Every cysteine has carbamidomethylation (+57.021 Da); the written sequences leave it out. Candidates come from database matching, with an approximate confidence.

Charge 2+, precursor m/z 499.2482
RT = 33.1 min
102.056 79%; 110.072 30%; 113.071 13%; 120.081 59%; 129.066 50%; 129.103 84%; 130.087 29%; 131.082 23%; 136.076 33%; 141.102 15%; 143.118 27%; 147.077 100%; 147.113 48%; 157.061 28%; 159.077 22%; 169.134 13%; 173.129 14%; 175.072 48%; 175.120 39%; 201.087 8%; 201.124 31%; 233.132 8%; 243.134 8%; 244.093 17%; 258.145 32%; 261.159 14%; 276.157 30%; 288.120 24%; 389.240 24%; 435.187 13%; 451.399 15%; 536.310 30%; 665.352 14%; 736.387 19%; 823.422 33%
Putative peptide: SSSAEFLEK
Match confidence: confident
Cleavages seen: 7 of 8
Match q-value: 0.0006
Order taken from the database: none
Identified fragments:
ion	m/z
immonium E	102.06
immonium F	120.08
y1-H2O+	129.10
y1-NH3+	130.09
int SA-CO	131.08
a2+	147.08
y1+	147.11
b2-H2O+	157.06
int SA	159.08
b2+	175.07
int AE	201.09
int LE	243.13
b3-H2O+	244.09
y2-H2O+	258.15
int FL	261.16
y2+	276.16
int SAE	288.12
y3+	389.24
int SAEF	435.19
y4+	536.31
y5+	665.35
y6+	736.39
y7+	823.42

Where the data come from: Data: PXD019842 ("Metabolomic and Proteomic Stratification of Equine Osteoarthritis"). Organism: Equus caballus. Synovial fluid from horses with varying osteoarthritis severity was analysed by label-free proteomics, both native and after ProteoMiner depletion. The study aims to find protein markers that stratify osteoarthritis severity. Recorded for this sample: material: synovial fluid; extract: ProteoMiner depleted. Enzyme: trypsin. Acquisition instrument: Q Exactive.